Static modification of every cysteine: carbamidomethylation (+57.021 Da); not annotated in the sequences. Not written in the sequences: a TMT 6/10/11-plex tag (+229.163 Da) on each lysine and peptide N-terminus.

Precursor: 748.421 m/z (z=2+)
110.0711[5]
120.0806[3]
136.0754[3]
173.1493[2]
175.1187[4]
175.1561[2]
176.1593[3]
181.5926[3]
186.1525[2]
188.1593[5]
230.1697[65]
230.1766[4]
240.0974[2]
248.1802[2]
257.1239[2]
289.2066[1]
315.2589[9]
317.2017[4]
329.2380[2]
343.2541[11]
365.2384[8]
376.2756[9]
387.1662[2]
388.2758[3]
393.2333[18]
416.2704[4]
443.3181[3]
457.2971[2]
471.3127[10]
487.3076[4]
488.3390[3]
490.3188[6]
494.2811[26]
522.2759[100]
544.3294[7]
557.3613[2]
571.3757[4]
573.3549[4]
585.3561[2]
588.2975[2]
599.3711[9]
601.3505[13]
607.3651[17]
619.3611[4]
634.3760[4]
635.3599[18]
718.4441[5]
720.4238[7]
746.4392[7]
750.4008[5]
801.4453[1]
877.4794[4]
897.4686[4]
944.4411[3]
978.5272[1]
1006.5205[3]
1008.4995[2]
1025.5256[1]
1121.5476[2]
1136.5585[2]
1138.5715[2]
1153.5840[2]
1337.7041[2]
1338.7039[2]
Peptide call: LQQFMENK
How sure: 0.99
Runners-up: none
Theoretical neutral mass: 1494.8270 Da
Backbone bonds with an ion: 7 of 7
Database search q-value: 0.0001
Neutral mass: 1494.827 Da
Peak identities:
110.0711[5] "n/a"
120.0806[3] "F immonium"
136.0754[3] "n/a"
173.1493[2] "n/a"
175.1187[4] "n/a"
175.1561[2] "n/a"
176.1593[3] "n/a"
181.5926[3] "n/a"
186.1525[2] "n/a"
188.1593[5] "n/a"
230.1697[65] "whole tag"
230.1766[4] "n/a"
240.0974[2] "n/a"
248.1802[2] "n/a"
257.1239[2] "n/a"
289.2066[1] "n/a"
315.2589[9] "a1"
317.2017[4] "n/a"
329.2380[2] "n/a"
343.2541[11] "b1"
365.2384[8] "n/a"
376.2756[9] "y1"
387.1662[2] "n/a"
388.2758[3] "n/a"
393.2333[18] "n/a"
416.2704[4] "n/a"
443.3181[3] "a2"
457.2971[2] "n/a"
471.3127[10] "b2"
487.3076[4] "n/a"
488.3390[3] "n/a"
490.3188[6] "y2"
494.2811[26] "n/a"
522.2759[100] "n/a"
544.3294[7] "n/a"
557.3613[2] "n/a"
571.3757[4] "a3"
573.3549[4] "n/a"
585.3561[2] "n/a"
588.2975[2] "n/a"
599.3711[9] "b3"
601.3505[13] "y3-H2O"
607.3651[17] "n/a"
619.3611[4] "y3"
634.3760[4] "n/a"
635.3599[18] "n/a"
718.4441[5] "a4"
720.4238[7] "n/a"
746.4392[7] "b4"
750.4008[5] "y4"
801.4453[1] "n/a"
877.4794[4] "b5"
897.4686[4] "y5"
944.4411[3] "n/a"
978.5272[1] "a6"
1006.5205[3] "b6"
1008.4995[2] "y6-NH3"
1025.5256[1] "y6"
1121.5476[2] "n/a"
1136.5585[2] "y7-NH3"
1138.5715[2] "n/a"
1153.5840[2] "y7"
1337.7041[2] "n/a"
1338.7039[2] "n/a"

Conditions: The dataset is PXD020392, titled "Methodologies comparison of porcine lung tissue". organism=Sus scrofa domesticus. Recorded for this sample: material: lung tissue; tmt mix: control and hydrogen sulfide inhalation lung samples; fraction: fraction 4. Proteolytic enzyme: trypsin. Spectra were recorded on Orbitrap Fusion Lumos using HCD fragmentation.